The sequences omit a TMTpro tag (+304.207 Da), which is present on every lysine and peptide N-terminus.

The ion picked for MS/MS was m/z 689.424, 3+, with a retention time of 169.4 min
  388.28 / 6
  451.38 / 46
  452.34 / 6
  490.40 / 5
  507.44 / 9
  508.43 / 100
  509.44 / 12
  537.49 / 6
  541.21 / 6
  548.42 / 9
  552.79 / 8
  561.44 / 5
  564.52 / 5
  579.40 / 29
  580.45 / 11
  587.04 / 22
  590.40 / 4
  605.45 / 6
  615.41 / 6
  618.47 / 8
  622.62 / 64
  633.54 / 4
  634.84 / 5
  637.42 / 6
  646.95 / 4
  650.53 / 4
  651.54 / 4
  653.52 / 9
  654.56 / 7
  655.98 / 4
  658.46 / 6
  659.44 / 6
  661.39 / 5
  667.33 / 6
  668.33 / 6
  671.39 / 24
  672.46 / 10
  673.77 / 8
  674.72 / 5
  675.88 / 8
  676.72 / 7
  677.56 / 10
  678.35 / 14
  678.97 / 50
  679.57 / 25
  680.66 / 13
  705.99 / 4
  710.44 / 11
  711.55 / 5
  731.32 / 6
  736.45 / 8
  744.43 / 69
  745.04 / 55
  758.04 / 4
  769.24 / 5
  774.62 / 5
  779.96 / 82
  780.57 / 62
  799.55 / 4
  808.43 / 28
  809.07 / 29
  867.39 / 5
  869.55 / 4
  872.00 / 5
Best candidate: EAGVLSVLVALMAGK
Match probability: 90%
Mods: only the fixed ones; Molecular formula: C81[13C]14H166N18[15N]4O25S; Monoisotopic mass: 2065.2466 Da; Bond coverage: 8 of 14; Source protein: Copper-transporting ATPase 2 (ATP7B, P35670); Position in protein: 513-527; Measured neutral mass: 2065.250 Da; Order not shown by the fragments: E1-V4, S6-V9
Fragment matches: y1 (451.38), y1 13C (452.34), y2 (508.43), y2 13C (509.44), y3 (579.40), y3 13C (580.45), b9(2+) (587.04), b10(2+) (622.62), b4 (661.39), b11(2+) (678.97), y4 (710.44), y4 13C (711.55), b12(2+) (744.43), b5 (774.62), b13(2+) (779.96)

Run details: The sample comes from Homo sapiens. Conditions of this sample: strain: HEK293T; material: cultured cells; extract: AHA-labelled newly synthesized proteins, streptavidin enrichment. Protease for the digest: trypsin. Instrument: Orbitrap Fusion Lumos, CID. Low-resolution MS/MS; allow 0.5 m/z on fragment masses.